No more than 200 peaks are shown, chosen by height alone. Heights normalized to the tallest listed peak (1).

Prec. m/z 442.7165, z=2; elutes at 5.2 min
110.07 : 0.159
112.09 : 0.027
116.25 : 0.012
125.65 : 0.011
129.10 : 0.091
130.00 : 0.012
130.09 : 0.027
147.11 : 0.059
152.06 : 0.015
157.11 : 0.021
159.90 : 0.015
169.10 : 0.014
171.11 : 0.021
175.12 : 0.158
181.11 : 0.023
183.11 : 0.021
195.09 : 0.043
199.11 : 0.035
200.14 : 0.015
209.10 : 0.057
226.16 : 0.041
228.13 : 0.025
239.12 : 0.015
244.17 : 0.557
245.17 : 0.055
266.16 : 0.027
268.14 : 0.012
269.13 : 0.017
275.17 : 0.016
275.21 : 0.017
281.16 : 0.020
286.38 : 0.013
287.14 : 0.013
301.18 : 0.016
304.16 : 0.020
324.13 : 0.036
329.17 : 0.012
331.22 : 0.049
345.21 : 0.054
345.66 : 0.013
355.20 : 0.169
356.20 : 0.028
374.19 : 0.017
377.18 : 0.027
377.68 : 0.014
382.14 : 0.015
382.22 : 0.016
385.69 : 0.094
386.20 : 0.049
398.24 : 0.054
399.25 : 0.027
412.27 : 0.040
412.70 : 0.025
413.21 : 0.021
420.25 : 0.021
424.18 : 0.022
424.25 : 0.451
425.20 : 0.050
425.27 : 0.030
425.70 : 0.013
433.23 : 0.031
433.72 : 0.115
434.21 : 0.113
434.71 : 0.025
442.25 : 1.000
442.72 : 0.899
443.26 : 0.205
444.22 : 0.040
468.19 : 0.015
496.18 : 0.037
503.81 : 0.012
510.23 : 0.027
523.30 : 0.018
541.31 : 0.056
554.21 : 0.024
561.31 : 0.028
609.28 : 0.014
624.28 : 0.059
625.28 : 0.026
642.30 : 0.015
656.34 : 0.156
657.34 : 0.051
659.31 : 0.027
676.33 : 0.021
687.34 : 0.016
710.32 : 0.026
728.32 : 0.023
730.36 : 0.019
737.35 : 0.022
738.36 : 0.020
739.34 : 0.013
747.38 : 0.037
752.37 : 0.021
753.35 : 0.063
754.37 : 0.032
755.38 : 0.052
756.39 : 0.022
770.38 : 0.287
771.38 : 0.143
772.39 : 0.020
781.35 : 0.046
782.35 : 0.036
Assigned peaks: 175.12 y1 +R | 331.22 y2 +R | 561.31 y4 +TE | 281.16 y4++ | 676.33 y5 +D | 747.38 y6 +A | 374.19 y6++ | 209.10 b2 +HA | 324.13 b3 +D | 710.32 b6 +TER | 157.11 y1-H2O | 442.25 y3-H2O | 659.31 y5-NH3 | 730.36 y6-NH3 | 181.11 a2 | 433.72 prec-H2O++ | 434.21 prec-NH3++ | 442.72 prec++ | 110.07 imm(H) | 112.09 imm(R-NH3) | 434.71 prec-NH3++ iso1 | 443.26 y3-H2O iso1
Ranked matches: {"HADTERR": "90%"}
Modified residues: none; Monoisotopic mass: 883.4260 Da; Backbone bonds with an ion: 5 of 6; From protein: 1,4-dihydroxy-2-naphthoate octaprenyltransferase (menA, B2UL43); Protein positions: 68-74; Measured neutral mass: 883.418 Da; Residues whose order the peaks leave open: T4-E5

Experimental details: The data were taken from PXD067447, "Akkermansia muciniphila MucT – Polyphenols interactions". Material from Akkermansia muciniphila ATCC BAA-835 was analysed. Proteins were proteolysed with trypsin. Measured on Orbitrap Exploris 480 (HCD).